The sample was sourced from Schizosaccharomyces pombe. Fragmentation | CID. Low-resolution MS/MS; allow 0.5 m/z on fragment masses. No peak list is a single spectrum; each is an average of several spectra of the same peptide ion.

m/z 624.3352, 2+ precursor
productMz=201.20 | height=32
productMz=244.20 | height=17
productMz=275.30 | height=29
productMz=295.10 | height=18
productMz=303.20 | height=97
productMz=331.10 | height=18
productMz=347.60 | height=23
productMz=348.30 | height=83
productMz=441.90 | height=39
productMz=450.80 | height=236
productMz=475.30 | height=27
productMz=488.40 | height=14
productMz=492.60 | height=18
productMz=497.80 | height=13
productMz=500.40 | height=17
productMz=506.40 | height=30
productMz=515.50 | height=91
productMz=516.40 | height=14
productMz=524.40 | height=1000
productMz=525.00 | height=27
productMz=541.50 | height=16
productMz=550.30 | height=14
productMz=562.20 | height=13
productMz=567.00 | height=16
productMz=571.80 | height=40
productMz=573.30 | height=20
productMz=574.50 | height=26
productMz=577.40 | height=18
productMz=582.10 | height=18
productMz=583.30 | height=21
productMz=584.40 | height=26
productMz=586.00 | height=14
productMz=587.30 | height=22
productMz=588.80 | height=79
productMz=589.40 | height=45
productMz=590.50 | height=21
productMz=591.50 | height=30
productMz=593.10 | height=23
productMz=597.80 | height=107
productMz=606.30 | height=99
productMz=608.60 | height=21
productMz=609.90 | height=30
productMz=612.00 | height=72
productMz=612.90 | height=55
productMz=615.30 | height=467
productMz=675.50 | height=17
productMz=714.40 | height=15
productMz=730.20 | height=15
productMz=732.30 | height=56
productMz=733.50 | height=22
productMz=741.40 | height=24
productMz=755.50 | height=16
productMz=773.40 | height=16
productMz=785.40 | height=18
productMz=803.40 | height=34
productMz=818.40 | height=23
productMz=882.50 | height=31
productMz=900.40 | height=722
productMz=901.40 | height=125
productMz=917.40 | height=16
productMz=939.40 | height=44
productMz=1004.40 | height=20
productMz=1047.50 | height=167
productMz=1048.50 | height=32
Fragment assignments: y_11++ (524.40), y_10 (900.40), p-H2O++ (615.30), y_10++ (450.80), y_11 (1047.50), y_10 iso1 (901.40), y_11-H2O++ (515.50), b_3 (348.30), y_8 (732.30), y_9 (803.40), b_2 (201.20), y_11 iso1 (1048.50), y_10-H2O (882.50), y_5 (475.30), b_6 (573.30)
Candidate: SIFPAGTVSGSPK
Posterior probability: 0.99
Also possible: nothing close
Modifications: none | Elemental formula: C56H90N14O18 | Intensity explained: 68% | Protein's organism: Schizosaccharomyces pombe